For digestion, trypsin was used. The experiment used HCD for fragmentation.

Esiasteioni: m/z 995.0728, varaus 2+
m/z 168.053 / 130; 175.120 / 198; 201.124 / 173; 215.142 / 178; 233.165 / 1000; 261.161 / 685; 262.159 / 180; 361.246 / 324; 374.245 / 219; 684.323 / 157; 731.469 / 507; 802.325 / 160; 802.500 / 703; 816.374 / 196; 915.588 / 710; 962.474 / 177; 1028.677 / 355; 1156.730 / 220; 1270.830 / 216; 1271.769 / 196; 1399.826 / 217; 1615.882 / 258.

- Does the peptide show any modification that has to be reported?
  None.

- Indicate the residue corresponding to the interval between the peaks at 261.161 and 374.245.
  It works out to 113.084, which fits leucine or isoleucine (L/I) (residue mass 113.084).

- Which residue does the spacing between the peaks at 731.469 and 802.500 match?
  The peaks are 71.031 apart, matching alanine (A) with residue mass 71.037.

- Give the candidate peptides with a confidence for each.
  #1 FILSEENQIIASGLILTK (99%)

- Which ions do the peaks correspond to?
  m/z 201.124: int LS
m/z 233.165: a2
m/z 261.161: b2
m/z 361.246: y3
m/z 374.245: b3
m/z 731.469: y7
m/z 802.500: y8
m/z 816.374: b7-NH3
m/z 915.588: y9
m/z 1028.677: y10
m/z 1156.730: y11
m/z 1399.826: y13
m/z 1615.882: y15

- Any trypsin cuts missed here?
  No site was missed.

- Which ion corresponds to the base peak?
  m/z 233.165 = a2; the first 2 residues (FI), charge 1+, minus CO.

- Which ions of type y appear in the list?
  y3, y7, y8, y9, y10, y11, y13 and y15.

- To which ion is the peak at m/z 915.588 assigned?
  At m/z 915.588 the ion is y9, which denotes the last 9 residues (IASGLILTK), charge 1+.